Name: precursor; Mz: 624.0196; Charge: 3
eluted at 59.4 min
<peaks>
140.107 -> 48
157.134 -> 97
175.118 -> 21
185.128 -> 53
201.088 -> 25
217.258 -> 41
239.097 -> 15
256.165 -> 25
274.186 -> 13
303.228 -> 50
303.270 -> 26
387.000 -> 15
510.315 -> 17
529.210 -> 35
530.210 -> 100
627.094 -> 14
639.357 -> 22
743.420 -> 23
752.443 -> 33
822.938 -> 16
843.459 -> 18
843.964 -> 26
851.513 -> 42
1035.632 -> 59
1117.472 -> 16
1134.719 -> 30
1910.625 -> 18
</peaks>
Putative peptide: ALAETSYVK[+56.0262]VLEHVVR
Chance of being right: 0.90
Modified residues: propionylation on K9 | Share of listed intensity explained: 56% | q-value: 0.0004 | Residues whose order the peaks leave open: A1-L2, T5-Y7, H13-V14
Peak assignments:
- a2, 157.13
- y1, 175.12
- b2, 185.13
- int(AE), 201.09
- b3, 256.17
- y2, 274.19
- y4, 510.32
- y5, 639.36
- y12(2+), 743.42
- y6, 752.44
- y14(2+), 843.46
- y14(2+) isotope, 843.96
- y7, 851.51
- y8, 1035.63
- y9, 1134.72

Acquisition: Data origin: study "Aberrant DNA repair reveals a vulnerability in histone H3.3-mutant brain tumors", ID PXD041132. The biological source of the sample is Homo sapiens. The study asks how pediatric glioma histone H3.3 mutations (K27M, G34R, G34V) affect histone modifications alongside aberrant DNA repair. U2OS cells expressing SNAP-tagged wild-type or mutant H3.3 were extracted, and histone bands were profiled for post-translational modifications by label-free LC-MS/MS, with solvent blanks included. Sample details: run type: blank. For digestion, trypsin was used. The instrument in this experiment was Q Exactive HF; ions were fragmented by HCD.